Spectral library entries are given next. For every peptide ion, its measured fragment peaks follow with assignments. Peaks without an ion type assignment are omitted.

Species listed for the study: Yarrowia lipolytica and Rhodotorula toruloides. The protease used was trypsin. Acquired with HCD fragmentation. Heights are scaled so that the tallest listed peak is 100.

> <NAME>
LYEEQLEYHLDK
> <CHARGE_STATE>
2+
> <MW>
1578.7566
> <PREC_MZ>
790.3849
* (110.0703,26) = imm(H)
* (136.0747,47) = imm(Y)
* (249.1587,100) = a2
* (262.1383,16) = y2
* (277.1530,48) = b2
* (375.2240,20) = y3
* (512.2817,23) = y4
* (652.3159,18) = y10 2+
* (675.3475,34) = y5
* (733.8437,30) = y11 2+
* (804.3857,41) = y6
* (917.4788,32) = y7
* (1028.5029,22) = y8-NH3
* (1045.5343,24) = y8
* (1174.5804,43) = y9
* (1285.6102,19) = y10-H2O
* (1303.6176,92) = y10
Est. probability: 0.99